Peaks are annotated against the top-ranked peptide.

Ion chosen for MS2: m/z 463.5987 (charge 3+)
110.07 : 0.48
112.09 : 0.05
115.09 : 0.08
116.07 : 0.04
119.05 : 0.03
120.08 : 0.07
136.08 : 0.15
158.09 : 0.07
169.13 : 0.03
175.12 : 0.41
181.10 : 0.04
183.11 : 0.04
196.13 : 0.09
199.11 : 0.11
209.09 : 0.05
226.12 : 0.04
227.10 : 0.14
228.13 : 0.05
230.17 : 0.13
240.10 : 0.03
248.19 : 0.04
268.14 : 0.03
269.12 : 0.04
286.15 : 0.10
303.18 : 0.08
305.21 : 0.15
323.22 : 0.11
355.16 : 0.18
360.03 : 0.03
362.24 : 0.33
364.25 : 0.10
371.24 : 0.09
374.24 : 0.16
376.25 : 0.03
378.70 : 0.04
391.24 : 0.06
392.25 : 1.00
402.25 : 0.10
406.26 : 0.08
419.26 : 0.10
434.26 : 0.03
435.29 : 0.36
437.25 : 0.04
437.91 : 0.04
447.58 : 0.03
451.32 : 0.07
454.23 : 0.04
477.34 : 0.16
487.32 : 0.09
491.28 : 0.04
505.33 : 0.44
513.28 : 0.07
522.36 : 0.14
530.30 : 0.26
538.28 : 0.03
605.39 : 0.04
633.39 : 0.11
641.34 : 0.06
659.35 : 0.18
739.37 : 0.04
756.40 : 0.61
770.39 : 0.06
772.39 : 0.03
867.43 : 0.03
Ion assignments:
175.12,y1 +R
303.18,y2 +Q
402.25,y3 +V
530.30,y4 +Q
659.35,y5 +E
756.40,y6 +P
378.70,y6++
392.25,b1 +(tmtpro)-S
505.33,b2 +I
633.39,b3 +Q
158.09,y1-NH3
286.15,y2-NH3
513.28,y4-NH3
641.34,y5-H2O
739.37,y6-NH3
867.43,y7-NH3
487.32,b2-H2O
364.25,a1
477.34,a2
605.39,a3
199.11,internal PE-CO
209.09,internal PE-H2O
226.12,internal QP
227.10,internal PE
228.13,internal QV
355.16,internal QPE
454.23,internal PEQV
112.09,imm. R-NH3
305.21,cleaved tag
Rank 1: (tmtpro)-SIQPEQVQR [99%]
Theoretical neutral mass: 1387.7744 Da | Share of listed intensity explained: 60% | Bond coverage: 8 of 8 | Source protein: Proton-coupled zinc antiporter SLC30A9, mitochondrial (SLC30A9, Q6PML9) | Organism: Homo sapiens | Measured neutral mass: 1387.774 Da

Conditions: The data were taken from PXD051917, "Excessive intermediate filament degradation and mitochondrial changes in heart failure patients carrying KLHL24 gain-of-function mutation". Organism of origin: Homo sapiens. The protein sample was treated with trypsin for digestion. Mass spectrometer Orbitrap Exploris 480, fragmentation HCD.